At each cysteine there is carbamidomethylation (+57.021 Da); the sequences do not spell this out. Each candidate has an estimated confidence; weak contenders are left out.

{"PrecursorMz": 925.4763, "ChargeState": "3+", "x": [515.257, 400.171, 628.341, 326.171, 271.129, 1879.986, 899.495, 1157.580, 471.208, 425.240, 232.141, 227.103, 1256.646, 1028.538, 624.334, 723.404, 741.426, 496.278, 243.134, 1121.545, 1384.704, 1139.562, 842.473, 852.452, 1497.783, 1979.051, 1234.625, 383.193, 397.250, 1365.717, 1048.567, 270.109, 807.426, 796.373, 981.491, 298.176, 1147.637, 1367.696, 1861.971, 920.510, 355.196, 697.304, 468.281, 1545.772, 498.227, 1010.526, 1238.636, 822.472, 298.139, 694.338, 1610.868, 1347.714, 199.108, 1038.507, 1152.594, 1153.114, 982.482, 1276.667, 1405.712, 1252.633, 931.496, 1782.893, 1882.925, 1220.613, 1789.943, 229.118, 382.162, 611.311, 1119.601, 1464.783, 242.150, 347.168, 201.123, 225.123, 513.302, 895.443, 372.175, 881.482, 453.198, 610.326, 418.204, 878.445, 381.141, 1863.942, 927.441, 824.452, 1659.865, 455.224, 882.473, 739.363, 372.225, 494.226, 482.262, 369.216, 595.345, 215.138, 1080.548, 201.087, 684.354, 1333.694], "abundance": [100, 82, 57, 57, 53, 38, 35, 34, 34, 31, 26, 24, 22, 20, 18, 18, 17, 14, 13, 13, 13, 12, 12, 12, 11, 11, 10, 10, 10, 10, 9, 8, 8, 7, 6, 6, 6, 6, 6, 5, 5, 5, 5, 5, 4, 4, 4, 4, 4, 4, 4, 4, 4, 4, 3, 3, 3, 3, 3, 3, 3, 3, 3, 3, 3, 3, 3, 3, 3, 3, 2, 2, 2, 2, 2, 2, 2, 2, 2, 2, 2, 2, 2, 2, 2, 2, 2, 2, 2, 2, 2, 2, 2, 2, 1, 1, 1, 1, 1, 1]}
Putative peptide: (+27.99)-EIEAPEVVPGDILQVEEGTIIPADGR, 90%
Modified residues: formylation on the N-terminus; Molecular formula: C121H196N30O44; Theoretical neutral mass: 2773.4022 Da; Organism: Sordaria macrospora; Residues the ladder does not order: E1-I2, P5-E6, P9-D11, G25-R26
Fragment ions:
m/z 232.141: y2
m/z 347.168: y3
m/z 418.204: y4
m/z 515.257: y5
m/z 628.341: y6
m/z 741.426: y7
m/z 842.473: y8
m/z 899.495: y9
m/z 1028.538: y10
m/z 1157.580: y11
m/z 1256.646: y12
m/z 1384.704: y13
m/z 1497.783: y14
m/z 1610.868: y15
m/z 1879.986: y18
m/z 1979.051: y19
m/z 271.129: b2
m/z 400.171: b3
m/z 471.208: b4
m/z 697.304: b6
m/z 796.373: b7
m/z 895.443: b8
m/z 498.227: y5-NH3
m/z 610.326: y6-H2O
m/z 611.311: y6-NH3
m/z 881.482: y9-H2O
m/z 882.473: y9-NH3
m/z 1010.526: y10-H2O
m/z 1139.562: y11-H2O
m/z 1238.636: y12-H2O
m/z 1861.971: y18-H2O
m/z 382.162: b3-H2O
m/z 453.198: b4-H2O
m/z 243.134: a2
m/z 372.175: a3
m/z 199.108: internal PE-CO
m/z 201.087: internal EA
m/z 201.123: internal EV-CO
m/z 215.138: internal TI
m/z 227.103: internal PE
m/z 229.118: internal EV
m/z 242.150: internal LQ
m/z 270.109: internal PGD
m/z 298.139: internal EAP
m/z 326.171: internal PEV
m/z 383.193: internal PGDI
m/z 425.240: internal PEVV
m/z 496.278: internal PGDIL
m/z 624.334: internal PGDILQ

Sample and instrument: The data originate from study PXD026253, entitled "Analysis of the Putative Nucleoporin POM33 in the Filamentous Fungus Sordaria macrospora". Sample: Sordaria macrospora. Sample details: material: mycelium; medium: biomalt maize medium (BMM), liquid; time: 3 days growth; extract: anti-TagRFP-T pulldown, in-gel tryptic digest. The proteins were cleaved with trypsin. The spectra were recorded on Q Exactive HF. Where isotope peaks gave a fragment's charge, it was converted to its singly charged m/z.